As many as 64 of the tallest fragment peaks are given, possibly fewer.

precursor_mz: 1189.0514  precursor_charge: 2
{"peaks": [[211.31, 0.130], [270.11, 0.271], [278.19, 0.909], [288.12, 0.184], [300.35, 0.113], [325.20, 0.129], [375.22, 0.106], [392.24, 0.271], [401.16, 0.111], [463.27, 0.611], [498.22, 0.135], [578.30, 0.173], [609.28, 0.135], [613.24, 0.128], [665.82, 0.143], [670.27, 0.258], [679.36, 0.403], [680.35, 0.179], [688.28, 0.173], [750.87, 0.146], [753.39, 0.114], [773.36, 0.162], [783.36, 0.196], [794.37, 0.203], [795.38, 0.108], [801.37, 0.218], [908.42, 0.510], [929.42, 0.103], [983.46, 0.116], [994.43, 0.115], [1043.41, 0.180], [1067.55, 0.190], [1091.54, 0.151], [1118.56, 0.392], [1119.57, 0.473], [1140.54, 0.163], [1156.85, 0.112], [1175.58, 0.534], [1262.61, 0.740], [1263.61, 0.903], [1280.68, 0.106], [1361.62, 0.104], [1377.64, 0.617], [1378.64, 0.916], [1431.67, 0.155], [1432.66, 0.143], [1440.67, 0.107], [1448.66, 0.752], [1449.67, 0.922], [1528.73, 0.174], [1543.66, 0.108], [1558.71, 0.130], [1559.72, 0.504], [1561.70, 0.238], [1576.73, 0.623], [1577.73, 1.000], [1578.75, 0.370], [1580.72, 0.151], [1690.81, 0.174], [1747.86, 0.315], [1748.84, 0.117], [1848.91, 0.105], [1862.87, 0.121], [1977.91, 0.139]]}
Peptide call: GTELDDGIQADSGPINDTDANPR(+6)
Estimated confidence: 99%
Modified residues: a heavy SILAC label on R23
Calculated monoisotopic mass: 2376.0773 Da
Precursor error: +4.6 ppm
Intensity explained: 73%
From protein: Caspase-7 (CASP7, P55210)
Residues: 188-210
Precursor neutral mass: 2376.088 Da
Residues the ladder does not order: G1-E3, L4-G7, P14-I15, P22-R23
Peak labels: 278.19: y2 | 392.24: y3 | 463.27: y4 | 578.30: y5 | 679.36: y6 | 794.37: y7 | 908.42: y8 | 1118.56: y10 | 1175.58: y11 | 1262.61: y12 | 1377.64: y13 | 1448.66: y14 | 1576.73: y15 | 288.12: b3 | 688.28: b7 | 801.37: b8 | 929.42: b9 | 1431.67: y14-17 | 1558.71: y15-18 | 1559.72: y15-17 | 270.11: b3-18 | 498.22: b5-18 | 613.24: b6-18 | 670.27: b7-18 | 783.36: b8-18 | 1119.57: y10 13C | 1263.61: y12 13C | 1378.64: y13 13C | 1449.67: y14 13C | 1577.73: y15 13C

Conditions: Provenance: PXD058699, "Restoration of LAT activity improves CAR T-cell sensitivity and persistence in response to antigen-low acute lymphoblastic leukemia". Sample: Homo sapiens. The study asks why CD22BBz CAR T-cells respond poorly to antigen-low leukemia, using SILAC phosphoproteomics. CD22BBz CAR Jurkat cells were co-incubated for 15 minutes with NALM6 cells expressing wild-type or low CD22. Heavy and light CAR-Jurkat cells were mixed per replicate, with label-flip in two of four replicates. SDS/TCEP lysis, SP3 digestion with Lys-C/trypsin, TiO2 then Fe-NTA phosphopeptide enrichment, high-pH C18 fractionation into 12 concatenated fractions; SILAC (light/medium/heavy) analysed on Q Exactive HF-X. Sample details: strain: Jurkat (CD22BBz CAR clone) co-incubated with NALM6; material: cells; time: 15 min co-incubation; extract: phosphopeptides (TiO2 and Fe-NTA enrichment); fraction: high pH fraction 11. The enzyme used for digestion was trypsin. Spectra from Q Exactive HF-X, fragmentation method HCD.